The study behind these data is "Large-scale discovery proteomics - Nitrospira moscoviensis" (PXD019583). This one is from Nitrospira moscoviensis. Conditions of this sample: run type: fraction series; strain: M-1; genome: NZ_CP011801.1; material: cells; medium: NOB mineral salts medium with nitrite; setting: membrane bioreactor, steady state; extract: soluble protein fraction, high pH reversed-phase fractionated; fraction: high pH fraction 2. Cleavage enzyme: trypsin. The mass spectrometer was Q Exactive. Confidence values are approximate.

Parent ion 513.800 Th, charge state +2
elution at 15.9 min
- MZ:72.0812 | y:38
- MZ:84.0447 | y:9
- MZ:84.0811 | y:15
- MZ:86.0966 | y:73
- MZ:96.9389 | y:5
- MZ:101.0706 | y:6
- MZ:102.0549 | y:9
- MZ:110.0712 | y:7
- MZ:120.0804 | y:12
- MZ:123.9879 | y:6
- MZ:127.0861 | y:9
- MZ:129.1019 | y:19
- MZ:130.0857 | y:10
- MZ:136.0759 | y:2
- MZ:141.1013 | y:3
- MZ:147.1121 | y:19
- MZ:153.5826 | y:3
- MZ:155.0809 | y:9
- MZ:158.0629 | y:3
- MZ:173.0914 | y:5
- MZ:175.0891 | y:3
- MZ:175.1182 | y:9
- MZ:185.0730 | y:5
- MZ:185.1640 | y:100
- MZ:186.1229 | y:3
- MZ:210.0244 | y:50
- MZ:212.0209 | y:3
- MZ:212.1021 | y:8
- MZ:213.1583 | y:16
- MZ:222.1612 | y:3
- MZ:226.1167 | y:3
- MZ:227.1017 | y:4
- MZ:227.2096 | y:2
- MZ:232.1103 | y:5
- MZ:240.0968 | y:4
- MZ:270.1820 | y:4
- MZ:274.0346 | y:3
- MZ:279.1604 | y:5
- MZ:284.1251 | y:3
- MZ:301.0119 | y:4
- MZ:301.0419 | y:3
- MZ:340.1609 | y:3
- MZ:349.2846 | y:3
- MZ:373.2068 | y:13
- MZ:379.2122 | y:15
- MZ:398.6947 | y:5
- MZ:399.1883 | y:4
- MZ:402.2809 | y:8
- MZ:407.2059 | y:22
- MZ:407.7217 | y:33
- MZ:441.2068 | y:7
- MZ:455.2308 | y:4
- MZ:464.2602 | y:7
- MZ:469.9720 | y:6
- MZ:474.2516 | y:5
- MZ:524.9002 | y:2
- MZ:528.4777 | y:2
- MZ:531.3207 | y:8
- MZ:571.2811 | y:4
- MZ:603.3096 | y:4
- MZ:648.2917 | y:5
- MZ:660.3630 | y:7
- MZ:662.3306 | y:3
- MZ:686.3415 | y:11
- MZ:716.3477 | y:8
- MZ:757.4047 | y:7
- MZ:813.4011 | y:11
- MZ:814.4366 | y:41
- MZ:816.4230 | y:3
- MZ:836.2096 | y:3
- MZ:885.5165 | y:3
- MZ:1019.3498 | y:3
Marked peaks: {"Imm-V": 72.0812, "Imm-E-H2O": 84.0447, "Imm-K-NH3": 84.0811, "Imm-L/I": 86.0966, "Imm-E": 102.0549, "internal GP-CO": 127.0861, "y1-H2O": 129.1019, "y1-NH3": 130.0857, "y1": 147.1121, "internal GP": 155.0809, "a2": 185.1640, "b2": 213.1583, "internal PE": 227.1017, "b3": 270.1820, "y6++": 379.2122, "y3": 402.2809, "y7++": 407.7217, "y8++": 464.2602, "y4": 531.3207, "y5": 660.3630, "y7": 814.4366}
Putative peptide: VIGPEEVRK
Posterior probability: 0.99
Modified residues: none
Intensity explained: 59%
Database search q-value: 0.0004
Protein: Putative helicase (NITMOv2_3787, A0A0K2GGT4)
Position in protein: 235-243
Species: Nitrospira moscoviensis
Precursor neutral mass: 1025.585 Da
Further peaks fit a co-eluting peptide: LVPNQTPEK, charge 2, m/z 513.28; its peaks: y3 373.2068, y4 474.2516, y6 716.3477, y7 813.4011